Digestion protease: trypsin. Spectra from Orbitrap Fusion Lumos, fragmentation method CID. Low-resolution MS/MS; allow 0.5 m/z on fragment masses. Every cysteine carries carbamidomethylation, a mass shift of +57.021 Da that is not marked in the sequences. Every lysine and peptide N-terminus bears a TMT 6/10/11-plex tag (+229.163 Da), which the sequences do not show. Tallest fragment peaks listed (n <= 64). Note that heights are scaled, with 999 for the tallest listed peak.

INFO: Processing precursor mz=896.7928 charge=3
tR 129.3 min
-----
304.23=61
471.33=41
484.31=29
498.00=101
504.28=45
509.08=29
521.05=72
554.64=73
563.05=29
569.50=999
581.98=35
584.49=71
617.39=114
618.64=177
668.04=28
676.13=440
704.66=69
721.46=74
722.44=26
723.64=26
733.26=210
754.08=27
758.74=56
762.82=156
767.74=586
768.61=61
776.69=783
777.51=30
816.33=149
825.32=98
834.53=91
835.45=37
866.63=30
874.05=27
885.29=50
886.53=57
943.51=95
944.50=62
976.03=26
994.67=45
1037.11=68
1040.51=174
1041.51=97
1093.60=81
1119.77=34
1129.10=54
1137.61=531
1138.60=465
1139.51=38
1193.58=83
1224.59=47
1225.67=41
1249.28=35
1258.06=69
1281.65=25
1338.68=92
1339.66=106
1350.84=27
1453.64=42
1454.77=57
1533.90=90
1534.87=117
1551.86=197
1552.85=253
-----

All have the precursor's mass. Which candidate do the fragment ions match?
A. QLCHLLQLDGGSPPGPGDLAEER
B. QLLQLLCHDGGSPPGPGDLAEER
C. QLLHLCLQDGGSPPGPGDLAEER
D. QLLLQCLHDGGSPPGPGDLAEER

Answer: C (QLLHLCLQDGGSPPGPGDLAEER).

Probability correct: 0.99
Identified fragments: 569.50 -> y11(2+) | 776.69 -> b12(2+) | 767.74 -> b12-18(2+) | 1137.61 -> y11 | 1138.60 -> y11 iso1 | 676.13 -> b9(2+) | 733.26 -> b11(2+) | 1551.86 -> b12 | 618.64 -> b8(2+) | 1040.51 -> y10 | 816.33 -> b13-18(2+) or b13-17(2+) | 1534.87 -> b12-17 | 617.39 -> y5 | 498.00 -> b6(2+) | 825.32 -> b13(2+) | 1041.51 -> y10 iso1 | 943.51 -> y9 | 1338.68 -> y14 | 834.53 -> b5 | 1533.90 -> b12-18 | 1193.58 -> b21(2+) | 721.46 -> b4 | 584.49 -> b3 | 944.50 -> y9 iso1 | 304.23 -> y2 | 886.53 -> y8 | 1224.59 -> y12 | 504.28 -> y4 | 994.67 -> b6 | 1453.64 -> y15 | 1225.67 -> y12 iso1 | 471.33 -> b2 | 835.45 -> b5 iso1 | 1350.84 -> b9 | 722.44 -> b4 iso1 | 1281.65 -> y13